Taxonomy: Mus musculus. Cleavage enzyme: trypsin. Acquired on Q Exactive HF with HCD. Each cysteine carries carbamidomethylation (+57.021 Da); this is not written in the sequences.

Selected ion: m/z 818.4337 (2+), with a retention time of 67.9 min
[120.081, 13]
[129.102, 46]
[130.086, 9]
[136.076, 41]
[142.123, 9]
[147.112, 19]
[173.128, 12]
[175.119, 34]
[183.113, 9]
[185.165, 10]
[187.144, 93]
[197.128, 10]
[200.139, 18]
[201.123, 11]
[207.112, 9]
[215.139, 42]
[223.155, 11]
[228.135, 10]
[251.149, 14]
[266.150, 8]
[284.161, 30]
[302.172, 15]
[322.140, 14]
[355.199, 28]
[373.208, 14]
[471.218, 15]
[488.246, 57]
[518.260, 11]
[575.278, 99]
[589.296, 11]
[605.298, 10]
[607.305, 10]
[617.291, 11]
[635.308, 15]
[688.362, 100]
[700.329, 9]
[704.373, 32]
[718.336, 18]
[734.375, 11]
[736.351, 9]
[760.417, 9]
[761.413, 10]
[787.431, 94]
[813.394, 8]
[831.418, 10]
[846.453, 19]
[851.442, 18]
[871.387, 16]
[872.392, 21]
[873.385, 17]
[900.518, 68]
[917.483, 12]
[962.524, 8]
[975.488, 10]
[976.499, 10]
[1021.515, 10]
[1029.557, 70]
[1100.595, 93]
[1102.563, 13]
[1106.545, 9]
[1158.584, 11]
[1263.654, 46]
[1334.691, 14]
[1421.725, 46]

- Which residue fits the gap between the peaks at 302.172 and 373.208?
  Gap: 71.036 | Match: alanine (A) | Residue mass: 71.037

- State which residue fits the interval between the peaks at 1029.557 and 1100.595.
  The match is alanine (A): gap 71.038, residue mass 71.037.

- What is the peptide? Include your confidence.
  TISAYAELVISPSER
Estimated confidence: 0.99

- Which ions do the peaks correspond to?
  175.119: y1, 488.246: y4, 575.278: y5, 688.362: y6, 787.431: y7, 900.518: y8, 1029.557: y9, 1100.595: y10, 1263.654: y11, 1334.691: y12, 1421.725: y13, 215.139: b2, 302.172: b3, 373.208: b4, 607.305: b6, 736.351: b7, 471.218: y4-NH3, 197.128: b2-H2O, 284.161: b3-H2O, 355.199: b4-H2O, 518.260: b5-H2O, 589.296: b6-H2O, 718.336: b7-H2O, 831.418: b8-H2O, 187.144: a2, 173.128: internal IS-CO, 183.113: internal IS-H2O, 201.123: internal IS, 322.140: internal SAY, 136.076: imm(Y)